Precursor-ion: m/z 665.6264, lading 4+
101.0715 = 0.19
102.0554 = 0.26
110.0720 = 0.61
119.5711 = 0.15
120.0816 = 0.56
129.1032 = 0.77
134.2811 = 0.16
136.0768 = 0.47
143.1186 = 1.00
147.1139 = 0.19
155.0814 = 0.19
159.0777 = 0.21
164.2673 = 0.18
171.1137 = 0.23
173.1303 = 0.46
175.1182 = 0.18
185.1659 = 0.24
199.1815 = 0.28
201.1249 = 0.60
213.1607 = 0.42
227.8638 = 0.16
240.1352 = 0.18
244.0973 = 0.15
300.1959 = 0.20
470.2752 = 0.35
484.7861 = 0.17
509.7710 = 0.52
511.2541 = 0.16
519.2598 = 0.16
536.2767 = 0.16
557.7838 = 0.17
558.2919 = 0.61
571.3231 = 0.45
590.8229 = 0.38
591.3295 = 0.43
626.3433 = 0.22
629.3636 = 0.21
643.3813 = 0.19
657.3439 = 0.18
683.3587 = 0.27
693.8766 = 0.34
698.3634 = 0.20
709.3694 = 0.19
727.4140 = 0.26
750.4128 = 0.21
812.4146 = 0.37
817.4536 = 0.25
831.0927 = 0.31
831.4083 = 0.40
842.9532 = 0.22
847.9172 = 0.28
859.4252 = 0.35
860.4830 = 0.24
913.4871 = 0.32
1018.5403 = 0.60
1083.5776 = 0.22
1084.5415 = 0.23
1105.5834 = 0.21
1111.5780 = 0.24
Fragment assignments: 175.1182: y1, 470.2752: y4, 571.3231: y5, 727.4140: y7, 913.4871: y9, 1083.5776: y11, 590.8229: y12++, 626.3433: y13++, 1111.5780: b11, 817.4536: b17++, 240.1352: b3-NH3, 120.0816: b3-H2O++, 102.0554: imm. E, 591.3295: y12++ isotope
Potential peptides: {"AKGVSLELPTDVVVAPGLGEGVTPTPR": 0.90}
PTMs: none
Molecular formula: C118H199N31O38
Theoretical neutral mass: 2658.4592 Da
Mass error: +6.5 ppm
Explained intensity: 24%
Bond coverage: 10 of 26
From protein: Phosphoglycerate kinase (pgk, A0A8S0WDY2)
Location: 256-282
Residues the ladder does not order: A1-D11, G19-E20, G21-V22, P24-P26

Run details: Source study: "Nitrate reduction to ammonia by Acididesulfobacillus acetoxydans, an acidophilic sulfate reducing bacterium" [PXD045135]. The sample is from Acididesulfobacillus acetoxydans. Sample details: strain: DSM 29876; material: cells; medium: anoxic basal medium with glycerol and yeast extract; time: mid-exponential phase; treatment: nitrate as electron acceptor (20 mM nitrate). The protease used was trypsin. Instrument: Orbitrap Exploris 480, HCD.